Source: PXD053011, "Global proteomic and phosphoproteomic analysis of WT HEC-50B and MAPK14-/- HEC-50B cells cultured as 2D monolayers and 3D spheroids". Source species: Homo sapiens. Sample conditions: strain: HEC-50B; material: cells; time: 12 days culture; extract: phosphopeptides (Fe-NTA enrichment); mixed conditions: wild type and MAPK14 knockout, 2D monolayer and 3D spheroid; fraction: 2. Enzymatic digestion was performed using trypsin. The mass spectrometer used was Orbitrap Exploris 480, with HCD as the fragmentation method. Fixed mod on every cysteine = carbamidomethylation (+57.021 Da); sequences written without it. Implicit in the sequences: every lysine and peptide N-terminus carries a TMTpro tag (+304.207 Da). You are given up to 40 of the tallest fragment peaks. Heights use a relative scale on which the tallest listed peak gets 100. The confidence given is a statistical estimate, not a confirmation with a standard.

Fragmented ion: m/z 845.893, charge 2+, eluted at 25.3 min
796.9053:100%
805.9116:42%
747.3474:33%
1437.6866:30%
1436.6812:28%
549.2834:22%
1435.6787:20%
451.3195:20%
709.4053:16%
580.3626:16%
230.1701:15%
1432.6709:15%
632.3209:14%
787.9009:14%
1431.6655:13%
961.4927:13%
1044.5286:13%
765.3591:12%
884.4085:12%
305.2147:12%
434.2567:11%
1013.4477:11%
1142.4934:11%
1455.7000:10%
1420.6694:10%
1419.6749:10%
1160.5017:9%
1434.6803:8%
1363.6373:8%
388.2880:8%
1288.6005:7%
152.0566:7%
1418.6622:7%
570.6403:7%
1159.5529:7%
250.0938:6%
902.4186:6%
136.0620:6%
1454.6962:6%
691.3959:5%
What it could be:
#1 EDT(ph)DHEEK (confidence 99%)
Modified residues: phosphorylation on T3 | Calculated mass: 1689.7744 Da | Share of listed intensity explained: 49% | Neutral mass: 1689.771 Da | Residues whose order the peaks leave open: D4-H5
What each peak is: 451.32 [y1] | 580.36 [y2] | 709.41 [y3] | 961.49 [y5] | 434.26 [b1] | 549.28 [b2] | 691.40 [y3-H2O] | 1044.53 [y6-H3PO4] | 1159.55 [y7-H3PO4] | 632.32 [b3-H3PO4] | 747.35 [b4-H3PO4] | 884.41 [b5-H3PO4] | 1013.45 [b6-H3PO4] | 796.91 [precursor-H3PO4 2+] | 305.21 [intact tag]